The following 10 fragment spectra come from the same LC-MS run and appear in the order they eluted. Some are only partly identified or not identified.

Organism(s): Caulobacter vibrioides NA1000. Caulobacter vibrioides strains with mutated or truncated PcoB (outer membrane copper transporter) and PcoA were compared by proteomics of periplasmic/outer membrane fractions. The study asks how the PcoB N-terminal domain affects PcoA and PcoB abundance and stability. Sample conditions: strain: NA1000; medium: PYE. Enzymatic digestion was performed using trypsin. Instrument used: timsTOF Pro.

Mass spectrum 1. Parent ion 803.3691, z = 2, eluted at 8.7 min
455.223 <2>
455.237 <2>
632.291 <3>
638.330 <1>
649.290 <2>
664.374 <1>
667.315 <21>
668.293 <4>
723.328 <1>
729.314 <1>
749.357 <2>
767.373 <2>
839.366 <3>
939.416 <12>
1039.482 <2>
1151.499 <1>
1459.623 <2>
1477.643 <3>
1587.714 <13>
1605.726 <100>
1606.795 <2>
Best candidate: AAAESHTVGDPN[Deamidated]GNHK
Confidence: highly likely
Ion assignments:
mz,ion
455.24,y4
667.32,y6
839.37,y8
1039.48,y10
632.29,y12++
767.37,b8
939.42,b10
1151.50,b12
1459.62,b15
723.33,y14-H2O++
749.36,b8-H2O
1605.73,p

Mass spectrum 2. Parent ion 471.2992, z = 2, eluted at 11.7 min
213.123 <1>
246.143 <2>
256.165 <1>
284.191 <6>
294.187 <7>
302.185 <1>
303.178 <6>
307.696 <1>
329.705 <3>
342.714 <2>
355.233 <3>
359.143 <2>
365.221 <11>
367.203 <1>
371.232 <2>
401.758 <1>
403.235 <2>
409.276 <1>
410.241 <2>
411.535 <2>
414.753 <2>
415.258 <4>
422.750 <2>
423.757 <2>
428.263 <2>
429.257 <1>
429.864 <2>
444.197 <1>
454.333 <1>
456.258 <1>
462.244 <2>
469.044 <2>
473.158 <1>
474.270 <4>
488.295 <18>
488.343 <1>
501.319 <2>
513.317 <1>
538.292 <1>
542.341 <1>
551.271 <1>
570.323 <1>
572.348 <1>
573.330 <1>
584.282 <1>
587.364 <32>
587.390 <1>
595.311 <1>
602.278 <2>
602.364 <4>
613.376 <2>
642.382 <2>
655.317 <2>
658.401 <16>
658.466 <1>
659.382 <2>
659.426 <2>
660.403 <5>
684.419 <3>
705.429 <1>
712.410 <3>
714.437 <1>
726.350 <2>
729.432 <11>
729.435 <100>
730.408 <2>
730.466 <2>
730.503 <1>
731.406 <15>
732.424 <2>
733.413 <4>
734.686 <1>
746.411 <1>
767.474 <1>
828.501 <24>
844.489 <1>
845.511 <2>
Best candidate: IVAAVK[Carbamidomethyl]GAR
Confidence: more likely than not
Ion assignments:
mz,ion
303.18,y3
488.30,y4
587.36,y5
294.19,y5++
658.40,y6
329.71,y6++
729.44,y7
365.22,y7++
828.50,y8
414.75,y8++
355.23,b4
767.47,b8
712.41,y7-NH3

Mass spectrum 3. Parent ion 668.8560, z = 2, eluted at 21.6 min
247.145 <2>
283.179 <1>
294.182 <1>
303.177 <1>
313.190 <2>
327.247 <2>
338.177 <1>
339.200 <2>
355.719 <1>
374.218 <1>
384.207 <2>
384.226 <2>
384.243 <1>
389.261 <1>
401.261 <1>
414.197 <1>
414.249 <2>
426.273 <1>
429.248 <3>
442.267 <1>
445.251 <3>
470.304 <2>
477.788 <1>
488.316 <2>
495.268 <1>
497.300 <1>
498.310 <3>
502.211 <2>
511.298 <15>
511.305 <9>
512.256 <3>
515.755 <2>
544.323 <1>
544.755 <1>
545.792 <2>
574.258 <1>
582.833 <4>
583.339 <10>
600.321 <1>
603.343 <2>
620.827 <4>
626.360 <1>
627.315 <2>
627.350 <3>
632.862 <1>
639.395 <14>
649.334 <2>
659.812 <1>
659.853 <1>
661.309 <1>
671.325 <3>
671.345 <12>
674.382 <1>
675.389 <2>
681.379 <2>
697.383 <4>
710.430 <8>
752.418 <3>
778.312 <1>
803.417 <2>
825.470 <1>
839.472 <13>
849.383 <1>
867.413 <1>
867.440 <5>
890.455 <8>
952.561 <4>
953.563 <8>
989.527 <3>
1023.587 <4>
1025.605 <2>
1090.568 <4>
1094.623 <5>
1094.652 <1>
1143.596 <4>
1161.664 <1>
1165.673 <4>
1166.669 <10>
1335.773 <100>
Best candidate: FVTVSEADVK[Carbamidomethyl]GK
Confidence: less likely
Ion assignments:
mz,ion
488.32,y4
603.34,y5
674.38,y6
803.42,y7
890.46,y8
989.53,y9
495.27,y9++
1090.57,y10
545.79,y10++
247.15,b2
849.38,b8
470.30,y4-H2O
429.25,b4-H2O
659.85,p-H2O++

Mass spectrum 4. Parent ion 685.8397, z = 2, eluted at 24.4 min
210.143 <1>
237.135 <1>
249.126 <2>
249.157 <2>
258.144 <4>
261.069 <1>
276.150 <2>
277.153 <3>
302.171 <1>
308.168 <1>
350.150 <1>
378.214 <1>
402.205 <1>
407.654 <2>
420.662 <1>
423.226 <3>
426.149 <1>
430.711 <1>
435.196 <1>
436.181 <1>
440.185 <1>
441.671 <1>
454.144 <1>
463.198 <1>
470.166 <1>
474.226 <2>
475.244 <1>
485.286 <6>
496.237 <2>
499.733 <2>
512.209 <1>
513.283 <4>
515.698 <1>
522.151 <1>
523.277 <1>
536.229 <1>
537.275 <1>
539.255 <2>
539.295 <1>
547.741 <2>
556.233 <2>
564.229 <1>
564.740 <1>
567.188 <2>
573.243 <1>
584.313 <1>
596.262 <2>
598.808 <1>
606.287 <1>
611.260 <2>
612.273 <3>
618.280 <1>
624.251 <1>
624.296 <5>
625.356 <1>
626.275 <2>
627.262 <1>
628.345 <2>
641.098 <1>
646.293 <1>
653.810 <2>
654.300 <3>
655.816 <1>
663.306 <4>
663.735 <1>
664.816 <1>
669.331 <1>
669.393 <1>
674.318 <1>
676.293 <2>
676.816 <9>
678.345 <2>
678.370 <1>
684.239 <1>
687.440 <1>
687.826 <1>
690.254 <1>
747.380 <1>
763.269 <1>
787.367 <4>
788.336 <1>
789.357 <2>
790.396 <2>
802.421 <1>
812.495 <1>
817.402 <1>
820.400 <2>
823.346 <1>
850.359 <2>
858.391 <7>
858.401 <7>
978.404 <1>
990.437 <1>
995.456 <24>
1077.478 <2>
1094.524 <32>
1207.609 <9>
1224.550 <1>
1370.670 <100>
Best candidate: YIVHAYSNFEK
Confidence: almost certain
Ion assignments:
mz,ion
276.15,y2
423.23,y3
537.28,y4
624.30,y5
787.37,y6
858.40,y7
995.46,y8
1094.52,y9
1207.61,y10
277.15,b2
513.28,b4
584.31,b5
747.38,b6
1224.55,b10
258.14,y2-H2O
606.29,y5-H2O
539.26,b9-H2O++
249.16,a2
485.29,a4
1370.67,p
436.18,AYSN internal

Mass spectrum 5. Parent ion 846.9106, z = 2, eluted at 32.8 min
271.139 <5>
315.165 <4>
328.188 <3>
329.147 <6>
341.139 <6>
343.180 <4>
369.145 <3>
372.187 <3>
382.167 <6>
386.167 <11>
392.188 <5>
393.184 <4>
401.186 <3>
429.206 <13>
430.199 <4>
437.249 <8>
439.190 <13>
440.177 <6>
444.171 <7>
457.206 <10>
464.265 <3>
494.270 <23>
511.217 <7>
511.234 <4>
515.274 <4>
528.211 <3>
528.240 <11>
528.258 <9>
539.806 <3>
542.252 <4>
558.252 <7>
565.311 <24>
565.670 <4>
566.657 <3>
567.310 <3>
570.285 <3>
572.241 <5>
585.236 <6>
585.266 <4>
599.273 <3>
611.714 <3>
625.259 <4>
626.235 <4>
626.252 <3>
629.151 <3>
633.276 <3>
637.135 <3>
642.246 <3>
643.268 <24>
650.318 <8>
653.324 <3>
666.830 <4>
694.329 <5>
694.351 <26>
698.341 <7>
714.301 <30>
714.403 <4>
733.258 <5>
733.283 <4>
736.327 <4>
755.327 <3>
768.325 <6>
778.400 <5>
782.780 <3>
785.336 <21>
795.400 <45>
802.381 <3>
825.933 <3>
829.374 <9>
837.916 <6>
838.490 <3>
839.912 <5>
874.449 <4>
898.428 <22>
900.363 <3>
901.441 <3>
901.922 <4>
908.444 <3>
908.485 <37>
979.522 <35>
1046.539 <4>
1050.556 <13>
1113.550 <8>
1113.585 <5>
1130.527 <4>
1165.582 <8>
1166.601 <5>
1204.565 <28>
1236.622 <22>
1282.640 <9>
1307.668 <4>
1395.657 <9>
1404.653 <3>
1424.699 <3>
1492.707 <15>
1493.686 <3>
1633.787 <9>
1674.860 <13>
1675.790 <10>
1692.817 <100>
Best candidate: AQADAADAALTEAGYVR
Confidence: almost certain
Ion assignments:
mz,ion
437.25,y3
494.27,y4
565.31,y5
694.35,y6
795.40,y7
908.49,y8
979.52,y9
1050.56,y10
1165.58,y11
1236.62,y12
1307.67,y13
271.14,b3
386.17,b4
457.21,b5
528.24,b6
643.27,b7
714.30,b8
785.34,b9
898.43,b10
802.38,y16-H2O++
369.15,b4-NH3
439.19,b5-H2O
440.18,b5-NH3
511.22,b6-NH3
625.26,b7-H2O
626.24,b7-NH3
768.33,b9-NH3
429.21,a5
837.92,p-H2O++
1692.82,p
329.15,ADAA internal

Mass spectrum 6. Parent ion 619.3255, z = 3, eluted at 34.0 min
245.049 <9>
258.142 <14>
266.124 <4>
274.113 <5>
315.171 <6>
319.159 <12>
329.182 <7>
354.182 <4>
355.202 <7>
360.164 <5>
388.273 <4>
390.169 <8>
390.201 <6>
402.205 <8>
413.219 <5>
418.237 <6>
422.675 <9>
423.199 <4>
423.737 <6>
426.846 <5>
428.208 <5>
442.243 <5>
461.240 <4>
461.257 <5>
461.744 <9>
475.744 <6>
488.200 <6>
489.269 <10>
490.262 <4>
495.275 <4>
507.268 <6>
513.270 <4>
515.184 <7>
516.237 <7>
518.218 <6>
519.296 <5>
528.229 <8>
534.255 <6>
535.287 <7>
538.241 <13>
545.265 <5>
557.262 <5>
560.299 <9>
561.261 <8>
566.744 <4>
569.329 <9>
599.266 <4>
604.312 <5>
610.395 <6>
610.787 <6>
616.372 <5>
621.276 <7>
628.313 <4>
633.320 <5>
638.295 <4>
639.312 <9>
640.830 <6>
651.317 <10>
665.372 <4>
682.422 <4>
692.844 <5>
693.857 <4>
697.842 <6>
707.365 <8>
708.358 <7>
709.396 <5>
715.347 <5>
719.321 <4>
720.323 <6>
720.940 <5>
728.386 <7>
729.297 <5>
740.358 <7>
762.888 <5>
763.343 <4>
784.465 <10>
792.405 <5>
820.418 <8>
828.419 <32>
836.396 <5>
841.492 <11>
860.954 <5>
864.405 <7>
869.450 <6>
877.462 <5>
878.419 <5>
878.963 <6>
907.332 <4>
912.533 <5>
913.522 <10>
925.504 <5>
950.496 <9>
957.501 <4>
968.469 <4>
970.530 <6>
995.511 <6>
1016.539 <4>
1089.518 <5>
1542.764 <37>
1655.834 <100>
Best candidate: TVISANHQANLFAVAN[Deamidated]GK
Confidence: highly likely
Ion assignments:
mz,ion
319.16,y3
390.20,y4
489.27,y5
560.30,y6
707.37,y7
354.18,y7++
692.84,y13++
1542.76,y15
1655.83,y16
828.42,y16++
461.74,b9++
762.89,y15-H2O++
869.45,y17-NH3++

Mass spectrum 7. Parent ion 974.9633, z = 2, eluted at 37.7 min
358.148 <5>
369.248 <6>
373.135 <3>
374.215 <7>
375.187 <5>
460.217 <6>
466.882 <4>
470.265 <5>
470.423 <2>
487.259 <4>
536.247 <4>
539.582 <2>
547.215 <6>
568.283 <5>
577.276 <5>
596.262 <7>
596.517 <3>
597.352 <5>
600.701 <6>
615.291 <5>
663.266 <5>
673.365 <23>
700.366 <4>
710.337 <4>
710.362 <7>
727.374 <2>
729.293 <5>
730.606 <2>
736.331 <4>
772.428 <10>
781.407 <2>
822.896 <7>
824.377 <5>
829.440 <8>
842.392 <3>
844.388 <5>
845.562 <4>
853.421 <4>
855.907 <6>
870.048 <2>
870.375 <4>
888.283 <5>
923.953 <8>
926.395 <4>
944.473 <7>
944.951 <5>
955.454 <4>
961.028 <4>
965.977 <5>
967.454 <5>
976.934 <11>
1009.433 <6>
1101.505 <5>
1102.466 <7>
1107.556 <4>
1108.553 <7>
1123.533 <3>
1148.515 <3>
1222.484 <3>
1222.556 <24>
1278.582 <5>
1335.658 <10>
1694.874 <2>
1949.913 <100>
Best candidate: QQ[Deamidated]DQLIDYDGVAEVAQR
Confidence: about even
Not ruled out: Q[Deamidated]QDQLIDYDGVAEVAQR [less likely]; QQDQ[Deamidated]LIDYDGVAEVAQR [less likely]
These differ only in where the modification sits.
Ion assignments (first sequence):
mz,ion
374.22,y3
673.37,y6
772.43,y7
829.44,y8
944.47,y9
1107.56,y10
1222.56,y11
1335.66,y12
373.14,b3
727.37,b6
842.39,b7
596.26,b5-H2O
710.34,b6-NH3
824.38,b7-H2O
1102.47,b9-H2O
965.98,p-H2O++

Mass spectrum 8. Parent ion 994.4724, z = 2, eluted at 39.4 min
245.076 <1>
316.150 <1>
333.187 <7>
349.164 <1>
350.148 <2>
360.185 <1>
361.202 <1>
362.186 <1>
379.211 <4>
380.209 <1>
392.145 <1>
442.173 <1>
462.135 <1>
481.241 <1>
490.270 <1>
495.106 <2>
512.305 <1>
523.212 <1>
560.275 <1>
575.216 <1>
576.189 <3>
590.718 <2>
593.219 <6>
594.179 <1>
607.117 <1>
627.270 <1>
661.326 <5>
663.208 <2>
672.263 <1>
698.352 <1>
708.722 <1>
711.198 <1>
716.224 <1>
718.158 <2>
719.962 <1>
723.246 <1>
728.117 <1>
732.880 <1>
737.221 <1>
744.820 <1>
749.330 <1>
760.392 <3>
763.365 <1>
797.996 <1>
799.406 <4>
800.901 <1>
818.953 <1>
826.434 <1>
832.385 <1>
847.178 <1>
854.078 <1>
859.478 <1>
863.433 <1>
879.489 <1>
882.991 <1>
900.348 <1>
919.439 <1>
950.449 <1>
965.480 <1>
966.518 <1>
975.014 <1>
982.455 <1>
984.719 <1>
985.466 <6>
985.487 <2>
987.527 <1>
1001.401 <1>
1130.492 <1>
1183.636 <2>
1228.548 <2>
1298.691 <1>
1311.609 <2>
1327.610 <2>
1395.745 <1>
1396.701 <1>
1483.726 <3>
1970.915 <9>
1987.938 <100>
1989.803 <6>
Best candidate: N[Deamidated]EFNSPDPVQVVTAEQGR
Confidence: almost certain
Ion assignments:
mz,ion
560.28,y5
661.33,y6
760.39,y7
859.48,y8
987.53,y9
1183.64,y11
1298.69,y12
1395.75,y13
698.35,y13++
245.08,b2
392.15,b3
593.22,b5
1228.55,b11
1327.61,b12
732.88,y14-H2O++
863.43,y16-H2O++
575.22,b5-H2O
576.19,b5-NH3
672.26,b6-H2O
985.47,p-H2O++
1987.94,p

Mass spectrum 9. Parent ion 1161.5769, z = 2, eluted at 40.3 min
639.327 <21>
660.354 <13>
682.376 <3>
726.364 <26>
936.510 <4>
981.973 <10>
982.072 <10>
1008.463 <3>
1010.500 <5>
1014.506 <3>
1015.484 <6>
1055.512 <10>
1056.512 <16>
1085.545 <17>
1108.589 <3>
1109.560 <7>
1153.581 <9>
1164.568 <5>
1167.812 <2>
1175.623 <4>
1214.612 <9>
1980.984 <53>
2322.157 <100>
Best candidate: VIEPEASPLTAEAPAGEGSPMLR
Confidence: highly likely
Ion assignments:
mz,ion
660.35,y6
1014.51,y10
1085.55,y11
1980.98,y20
1055.51,y21++
639.33,b6
726.36,b7
936.51,b9
1108.59,b11
981.97,y20-H2O++
2322.16,p

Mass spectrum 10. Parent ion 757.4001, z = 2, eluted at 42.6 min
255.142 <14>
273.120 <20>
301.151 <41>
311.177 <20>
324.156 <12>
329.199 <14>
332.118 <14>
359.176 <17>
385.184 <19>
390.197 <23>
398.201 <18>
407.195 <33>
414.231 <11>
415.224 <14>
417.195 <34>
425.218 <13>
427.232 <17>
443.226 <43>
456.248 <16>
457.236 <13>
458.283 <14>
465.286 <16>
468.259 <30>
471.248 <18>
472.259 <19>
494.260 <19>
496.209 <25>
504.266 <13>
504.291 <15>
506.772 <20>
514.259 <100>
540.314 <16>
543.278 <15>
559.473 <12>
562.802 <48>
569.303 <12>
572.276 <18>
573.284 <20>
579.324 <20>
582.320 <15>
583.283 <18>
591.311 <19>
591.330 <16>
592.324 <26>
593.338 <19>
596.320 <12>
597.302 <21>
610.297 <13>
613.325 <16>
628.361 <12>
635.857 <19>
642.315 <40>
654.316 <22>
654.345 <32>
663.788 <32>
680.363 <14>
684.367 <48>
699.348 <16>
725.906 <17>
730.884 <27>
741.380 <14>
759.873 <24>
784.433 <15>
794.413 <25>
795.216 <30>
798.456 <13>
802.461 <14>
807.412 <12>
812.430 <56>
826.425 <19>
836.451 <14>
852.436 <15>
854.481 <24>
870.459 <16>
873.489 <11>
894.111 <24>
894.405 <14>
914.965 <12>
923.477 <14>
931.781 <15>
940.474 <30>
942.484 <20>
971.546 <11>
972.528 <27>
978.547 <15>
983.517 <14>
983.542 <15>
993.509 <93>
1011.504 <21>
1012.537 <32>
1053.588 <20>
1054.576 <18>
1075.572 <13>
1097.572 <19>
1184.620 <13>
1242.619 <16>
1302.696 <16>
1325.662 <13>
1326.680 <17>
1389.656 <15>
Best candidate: GTGGGLAGAGIGAAIGSGVA
Confidence: almost certain
Ion assignments:
mz,ion
390.20,y5
273.12,b4
443.23,b6
514.26,b7
642.32,b9
699.35,b10
812.43,b11
940.47,b13
1011.50,b14
1325.66,b18
684.37,y9-H2O
854.48,y11-H2O
1053.59,y14-H2O
425.22,b6-H2O
794.41,b11-H2O
993.51,b14-H2O
983.52,a14
301.15,GSGV internal